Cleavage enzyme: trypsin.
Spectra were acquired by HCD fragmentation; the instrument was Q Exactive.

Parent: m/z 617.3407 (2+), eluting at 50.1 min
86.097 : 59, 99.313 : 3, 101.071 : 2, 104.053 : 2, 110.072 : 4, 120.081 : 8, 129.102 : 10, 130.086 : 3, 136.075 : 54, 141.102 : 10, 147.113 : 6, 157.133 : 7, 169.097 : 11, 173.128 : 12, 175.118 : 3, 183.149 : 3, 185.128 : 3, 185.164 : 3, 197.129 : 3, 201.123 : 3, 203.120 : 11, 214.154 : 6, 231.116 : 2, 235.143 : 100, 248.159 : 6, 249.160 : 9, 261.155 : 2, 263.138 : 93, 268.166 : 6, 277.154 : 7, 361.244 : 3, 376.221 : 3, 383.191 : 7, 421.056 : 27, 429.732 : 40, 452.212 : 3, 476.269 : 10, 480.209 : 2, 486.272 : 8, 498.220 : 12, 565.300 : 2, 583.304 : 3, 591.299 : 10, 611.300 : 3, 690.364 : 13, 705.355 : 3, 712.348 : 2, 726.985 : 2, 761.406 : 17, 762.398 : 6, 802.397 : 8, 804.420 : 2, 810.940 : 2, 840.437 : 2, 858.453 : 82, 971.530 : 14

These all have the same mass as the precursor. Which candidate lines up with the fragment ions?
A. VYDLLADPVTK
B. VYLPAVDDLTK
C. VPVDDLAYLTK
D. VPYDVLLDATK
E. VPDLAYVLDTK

B (VYLPAVDDLTK). Matched b and y ions stand at 5 for A, 13 for B, 4 for C, 3 for D and 4 for E.

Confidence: 0.99
Annotation: 86.097 = immonium L/I, 129.102 = y1-H2O, 130.086 = y1-NH3, 136.075 = immonium Y, 141.102 = PA-CO internal, 147.113 = y1, 169.097 = PA internal, 235.143 = a2, 248.159 = y2, 249.160 = YL-CO internal, 263.138 = b2, 268.166 = PAV internal, 277.154 = YL internal, 361.244 = y3, 376.221 = b3, 383.191 = PAVD internal, 429.732 = y8(2+), 476.269 = y4, 486.272 = y9(2+), 498.220 = PAVDD internal, 591.299 = y5, 611.300 = PAVDDL internal, 690.364 = y6, 761.406 = y7, 840.437 = y8-H2O, 858.453 = y8, 971.530 = y9